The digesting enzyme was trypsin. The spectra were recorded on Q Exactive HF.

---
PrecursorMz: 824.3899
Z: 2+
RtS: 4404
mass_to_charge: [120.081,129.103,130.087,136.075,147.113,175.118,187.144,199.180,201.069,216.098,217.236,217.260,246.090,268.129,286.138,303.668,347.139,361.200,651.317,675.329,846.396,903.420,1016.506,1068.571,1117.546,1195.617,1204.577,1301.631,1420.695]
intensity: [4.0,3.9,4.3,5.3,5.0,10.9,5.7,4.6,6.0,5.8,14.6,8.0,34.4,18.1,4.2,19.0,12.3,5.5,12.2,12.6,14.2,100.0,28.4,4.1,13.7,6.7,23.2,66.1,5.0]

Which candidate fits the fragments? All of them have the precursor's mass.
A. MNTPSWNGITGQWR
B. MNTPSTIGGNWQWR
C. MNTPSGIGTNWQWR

Choose B, MNTPSTIGGNWQWR.

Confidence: 0.99
Annotation: 175.118 y1, 216.098 int NT, 246.090 b2, 268.129 int TPS-H2O, 286.138 int TPS, 347.139 b3, 361.200 y2, 651.317 y11 2+, 675.329 y4, 846.396 y6, 903.420 y7, 1016.506 y8, 1117.546 y9, 1204.577 y10, 1301.631 y11